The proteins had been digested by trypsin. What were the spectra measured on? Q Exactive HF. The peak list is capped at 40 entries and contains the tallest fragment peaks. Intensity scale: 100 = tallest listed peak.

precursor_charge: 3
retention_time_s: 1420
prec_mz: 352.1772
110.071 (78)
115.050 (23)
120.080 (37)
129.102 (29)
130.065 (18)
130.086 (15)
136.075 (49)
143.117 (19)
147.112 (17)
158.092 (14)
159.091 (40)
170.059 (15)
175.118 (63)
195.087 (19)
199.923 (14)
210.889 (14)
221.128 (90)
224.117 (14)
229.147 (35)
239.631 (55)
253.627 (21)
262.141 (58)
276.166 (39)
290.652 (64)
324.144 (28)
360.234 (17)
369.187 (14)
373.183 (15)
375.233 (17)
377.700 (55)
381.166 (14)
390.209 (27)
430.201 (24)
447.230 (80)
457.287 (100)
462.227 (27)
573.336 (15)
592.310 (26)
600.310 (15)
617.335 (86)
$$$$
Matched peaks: y1 +R at 175.118, y2 +T at 276.166, y3 +N at 390.209, y4 +G at 447.230, y4^2 at 224.117, y6 +GL at 617.335, y7^2 +H at 377.700, b2 +GG at 115.050, y1-NH3 at 158.092, y3-NH3 at 373.183, y4-NH3 at 430.201, y6-NH3 at 600.310, y7-NH3^2 at 369.187, y8-NH3^2 at 462.227, int HG at 195.087, int WH at 324.144, int GWH at 381.166, immonium H at 110.071, immonium W at 159.091
Matches:
1. GGWHGLGNTR (confidence 0.99)
Formula: C45H67N17O13
Calculated monoisotopic mass: 1053.5104 Da
Intensity explained: 48%
Residues whose order the peaks leave open: G5-L6